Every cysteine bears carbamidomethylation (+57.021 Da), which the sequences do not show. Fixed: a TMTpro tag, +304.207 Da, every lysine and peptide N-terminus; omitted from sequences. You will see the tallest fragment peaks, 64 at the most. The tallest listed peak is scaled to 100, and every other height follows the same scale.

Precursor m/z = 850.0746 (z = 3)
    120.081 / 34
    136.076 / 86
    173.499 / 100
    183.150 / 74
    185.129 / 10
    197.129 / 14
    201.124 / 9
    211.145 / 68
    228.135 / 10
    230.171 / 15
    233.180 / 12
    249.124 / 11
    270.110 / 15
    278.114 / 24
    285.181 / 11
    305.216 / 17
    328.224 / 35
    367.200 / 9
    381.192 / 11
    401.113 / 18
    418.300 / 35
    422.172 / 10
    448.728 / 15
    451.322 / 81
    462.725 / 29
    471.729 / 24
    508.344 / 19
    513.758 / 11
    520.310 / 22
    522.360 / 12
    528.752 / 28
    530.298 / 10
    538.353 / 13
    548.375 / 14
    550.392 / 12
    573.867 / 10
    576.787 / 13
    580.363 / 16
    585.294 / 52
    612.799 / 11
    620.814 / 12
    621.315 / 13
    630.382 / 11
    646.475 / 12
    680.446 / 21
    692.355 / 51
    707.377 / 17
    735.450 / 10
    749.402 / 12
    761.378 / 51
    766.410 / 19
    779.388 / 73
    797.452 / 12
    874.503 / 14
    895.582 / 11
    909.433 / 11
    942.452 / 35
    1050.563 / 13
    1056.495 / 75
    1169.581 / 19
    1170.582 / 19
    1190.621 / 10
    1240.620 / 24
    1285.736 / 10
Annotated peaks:
y3 +PIV	328.22
b3 +GGT	520.31
b5 +GD	692.36
b6 +S	779.39
b7 +Y	942.45
b8 +N	1056.50
b9 +L	1169.58
b10 +A	1240.62
b6-H2O	761.38
GDP internal	270.11
imm F	120.08
imm Y	136.08
intact tag	305.22
b9 iso1	1170.58
Match: GGTGDSYNLAIESACTFGDPIV [90%]
Modifications: only the fixed ones
Chemical formula: C104[13C]7H171N25[15N]2O39S
Calculated mass: 2547.2124 Da
Error: -4.1 ppm
Intensity explained: 35%
Bond coverage: 8 of 21
From protein: Cathepsin Z (Ctsz, Q9WUU7)
Observed mass: 2547.202 Da
Order taken from the database: G1-T3, G4-D5, I11-D19, P20-V22

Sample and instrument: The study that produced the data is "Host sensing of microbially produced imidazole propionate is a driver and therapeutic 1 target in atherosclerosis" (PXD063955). In terms of species, the sample is from Mus musculus. Proteolysis: trypsin. Spectra were recorded on Orbitrap Fusion using HCD fragmentation.